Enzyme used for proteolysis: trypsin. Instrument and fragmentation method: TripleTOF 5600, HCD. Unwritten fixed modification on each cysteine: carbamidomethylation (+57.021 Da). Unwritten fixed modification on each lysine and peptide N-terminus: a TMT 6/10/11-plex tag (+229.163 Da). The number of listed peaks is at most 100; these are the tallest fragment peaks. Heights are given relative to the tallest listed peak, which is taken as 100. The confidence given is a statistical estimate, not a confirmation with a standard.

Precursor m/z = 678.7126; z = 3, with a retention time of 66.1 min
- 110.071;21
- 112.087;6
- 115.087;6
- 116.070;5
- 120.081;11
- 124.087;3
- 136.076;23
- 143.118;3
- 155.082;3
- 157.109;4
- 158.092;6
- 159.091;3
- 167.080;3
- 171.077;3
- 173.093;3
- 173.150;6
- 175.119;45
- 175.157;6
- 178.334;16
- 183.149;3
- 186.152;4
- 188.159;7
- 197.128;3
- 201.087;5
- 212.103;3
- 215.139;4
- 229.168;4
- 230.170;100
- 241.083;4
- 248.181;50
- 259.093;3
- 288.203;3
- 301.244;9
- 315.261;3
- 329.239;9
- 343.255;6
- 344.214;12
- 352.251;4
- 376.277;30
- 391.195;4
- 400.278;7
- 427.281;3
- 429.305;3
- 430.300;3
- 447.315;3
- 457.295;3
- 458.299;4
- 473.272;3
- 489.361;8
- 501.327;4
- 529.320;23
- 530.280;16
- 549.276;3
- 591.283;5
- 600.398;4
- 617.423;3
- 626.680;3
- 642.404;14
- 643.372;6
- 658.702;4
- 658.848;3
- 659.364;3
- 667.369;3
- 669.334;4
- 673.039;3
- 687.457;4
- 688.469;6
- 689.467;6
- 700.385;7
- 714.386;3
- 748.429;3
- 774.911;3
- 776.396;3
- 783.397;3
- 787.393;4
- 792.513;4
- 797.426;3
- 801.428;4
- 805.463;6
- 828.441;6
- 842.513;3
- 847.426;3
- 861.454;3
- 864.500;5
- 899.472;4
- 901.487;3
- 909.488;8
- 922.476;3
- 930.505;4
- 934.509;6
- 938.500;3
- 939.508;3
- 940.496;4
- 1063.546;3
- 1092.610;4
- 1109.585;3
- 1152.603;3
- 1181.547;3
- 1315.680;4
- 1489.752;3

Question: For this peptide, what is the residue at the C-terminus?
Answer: Arginine, symbol R.

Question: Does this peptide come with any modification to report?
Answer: No, none to report.

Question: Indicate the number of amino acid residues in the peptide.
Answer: 14 residues long.

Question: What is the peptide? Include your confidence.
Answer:
* VAELYEEELRELRR, 99%

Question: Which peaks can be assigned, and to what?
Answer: 112.09 (immonium R-NH3), 136.08 (immonium Y), 157.11 (y1-H2O+), 158.09 (y1-NH3+), 175.12 (y1+), 230.17 (tag ion), 301.24 (a1+), 329.24 (b1+), 400.28 (b2+), 427.28 (y3-NH3+), 501.33 (a3+), 529.32 (b3+), 642.40 (b4+), 673.04 (precursor-NH3+++), 787.39 (b11-NH3++), 805.46 (b5+), 930.51 (b13++), 934.51 (b6+), 1063.55 (b7+)

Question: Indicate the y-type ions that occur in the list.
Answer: y1.

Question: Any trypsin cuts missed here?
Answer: missed=2; after R10 and R13.